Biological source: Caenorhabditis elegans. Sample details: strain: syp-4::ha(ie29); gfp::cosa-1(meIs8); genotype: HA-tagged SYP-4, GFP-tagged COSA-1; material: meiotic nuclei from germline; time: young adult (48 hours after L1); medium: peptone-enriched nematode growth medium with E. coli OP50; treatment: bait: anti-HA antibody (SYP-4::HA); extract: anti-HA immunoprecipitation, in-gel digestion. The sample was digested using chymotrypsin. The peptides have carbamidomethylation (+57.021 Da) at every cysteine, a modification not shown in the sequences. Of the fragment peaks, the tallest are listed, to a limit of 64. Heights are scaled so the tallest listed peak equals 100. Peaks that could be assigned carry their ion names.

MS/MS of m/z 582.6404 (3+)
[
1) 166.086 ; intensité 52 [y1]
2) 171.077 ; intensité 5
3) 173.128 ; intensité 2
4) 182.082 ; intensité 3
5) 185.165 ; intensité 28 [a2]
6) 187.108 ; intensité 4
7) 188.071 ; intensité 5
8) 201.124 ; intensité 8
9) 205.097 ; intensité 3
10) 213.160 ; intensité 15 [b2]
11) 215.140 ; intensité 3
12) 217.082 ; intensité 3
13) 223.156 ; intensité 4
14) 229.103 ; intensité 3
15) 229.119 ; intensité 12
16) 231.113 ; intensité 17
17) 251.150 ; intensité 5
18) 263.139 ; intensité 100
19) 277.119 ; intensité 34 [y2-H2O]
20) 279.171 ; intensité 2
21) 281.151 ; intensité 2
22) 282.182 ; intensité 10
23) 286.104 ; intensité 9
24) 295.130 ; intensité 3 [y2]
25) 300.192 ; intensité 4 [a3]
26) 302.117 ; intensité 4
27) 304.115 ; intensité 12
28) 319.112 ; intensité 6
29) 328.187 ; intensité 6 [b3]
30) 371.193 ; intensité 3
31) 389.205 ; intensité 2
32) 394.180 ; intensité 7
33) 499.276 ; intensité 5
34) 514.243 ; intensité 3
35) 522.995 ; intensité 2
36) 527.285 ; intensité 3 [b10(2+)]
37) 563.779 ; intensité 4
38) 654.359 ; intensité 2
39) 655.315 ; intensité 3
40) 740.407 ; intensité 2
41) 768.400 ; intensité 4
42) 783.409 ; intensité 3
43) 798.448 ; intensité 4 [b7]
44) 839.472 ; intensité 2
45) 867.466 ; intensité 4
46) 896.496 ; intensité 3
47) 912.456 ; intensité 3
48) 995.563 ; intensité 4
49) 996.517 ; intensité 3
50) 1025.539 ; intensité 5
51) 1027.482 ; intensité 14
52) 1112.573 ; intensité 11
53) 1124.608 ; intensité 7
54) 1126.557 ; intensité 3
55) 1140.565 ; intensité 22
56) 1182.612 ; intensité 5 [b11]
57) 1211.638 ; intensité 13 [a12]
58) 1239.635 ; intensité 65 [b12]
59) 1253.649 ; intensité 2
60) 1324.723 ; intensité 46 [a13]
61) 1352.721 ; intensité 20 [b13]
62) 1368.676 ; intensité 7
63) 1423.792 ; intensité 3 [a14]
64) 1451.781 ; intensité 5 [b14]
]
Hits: {"IVDEKGRPTGEGIVEF": "very high, 99%"}
Modifications: none | Elemental formula: C77H124N20O26 | Calculated monoisotopic mass: 1744.8996 Da | Error: -0.1 ppm | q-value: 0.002